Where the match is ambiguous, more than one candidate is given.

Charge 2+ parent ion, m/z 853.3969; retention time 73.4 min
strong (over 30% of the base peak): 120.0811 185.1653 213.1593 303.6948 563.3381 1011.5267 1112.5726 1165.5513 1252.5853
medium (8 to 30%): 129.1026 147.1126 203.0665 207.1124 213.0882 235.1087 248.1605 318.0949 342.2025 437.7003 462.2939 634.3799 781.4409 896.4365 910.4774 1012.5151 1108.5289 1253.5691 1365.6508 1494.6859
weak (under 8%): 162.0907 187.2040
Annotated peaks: 147.1126 [y1 +K]; 248.1605 [y2 +T]; 462.2939 [y4 +TL]; 563.3381 [y5 +T]; 634.3799 [y6 +A]; 781.4409 [y7 +F]; 910.4774 [y8 +E]; 1011.5267 [y9 +T]; 1112.5726 [y10 +T]; 235.1087 [b2 +FS]; 129.1026 [y1-18]; 207.1124 [a2]; 203.0665 [int SD]; 318.0949 [int SDD]; 120.0811 [immonium F]
Call: FSDDETTEFATTLTK (99%)
Calculated mass: 1704.7730 Da
Species: Streptococcus mutans
Precursor neutral mass: 1704.779 Da

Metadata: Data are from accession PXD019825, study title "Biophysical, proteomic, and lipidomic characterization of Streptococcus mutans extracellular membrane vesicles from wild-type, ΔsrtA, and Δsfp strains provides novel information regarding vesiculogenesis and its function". Species of origin: Streptococcus mutans serotype C. Sample conditions: material: cytoplasmic membrane; medium: Terleckyj defined medium; genotype: sfp deletion. Proteolysis: trypsin. Spectra from Q Exactive HF.